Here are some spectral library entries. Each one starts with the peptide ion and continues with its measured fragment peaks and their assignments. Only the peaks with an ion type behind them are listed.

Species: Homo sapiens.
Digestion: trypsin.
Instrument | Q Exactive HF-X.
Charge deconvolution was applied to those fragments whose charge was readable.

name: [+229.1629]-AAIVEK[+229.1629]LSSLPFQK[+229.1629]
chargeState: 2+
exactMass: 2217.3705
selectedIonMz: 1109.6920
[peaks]
[101.071,1][imm. Q] [120.081,1][imm. F] [230.171,66][intact tag] [273.213,5][a1] [301.208,10][b1]
[344.251,3][a2] [372.245,22][b2] [373.188,1][internal PFQ] [376.277,23][y1] [457.335,5][a3]
[485.330,22][b3] [487.310,3][y2-NH3] [504.335,10][y2] [556.404,1][a4] [584.399,12][b4]
[651.406,2][y3] [713.441,9][b5] [748.458,52][y4] [858.533,1][y11-H2O 2+] [861.542,6][y5]
[948.575,5][y6] [1035.607,12][y7] [1042.707,3][a6] [1070.701,14][b6] [1148.691,7][y8]
[1155.793,2][a7] [1183.787,9][b7] [1252.809,1][b8-H2O] [1270.817,7][b8] [1329.856,4][a9]
[1339.839,9][b9-H2O] [1357.849,17][b9] [1442.937,7][a10] [1452.922,8][b10-H2O] [1470.933,11][b10]
[1505.951,9][y9] [1634.993,8][y10] [1734.063,7][y11] [1847.149,3][y12] [2218.392,100][prec]
END
How sure: firm, 99%

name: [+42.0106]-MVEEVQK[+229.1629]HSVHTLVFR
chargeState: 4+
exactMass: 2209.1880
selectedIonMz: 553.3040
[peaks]
[101.071,9][imm. Q] [102.055,15][imm. E] [104.053,30][imm. M] [110.071,66][imm. H] [120.081,33][imm. F]
[146.064,19][a1] [158.093,6][y1-NH3] [174.059,8][b1] [175.119,24][y1] [230.171,100][intact tag]
[305.162,5][y2-NH3] [322.188,4][y2] [340.152,3][internal VEE-H2O] [358.162,7][internal VEE] [421.257,6][y3]
[534.345,46][y4] [635.389,17][y5] [754.437,10][y6-H2O] [772.449,29][y6] [871.518,10][y7]
[958.551,9][y8] [1095.608,6][y9]
END
How sure: firm, 99%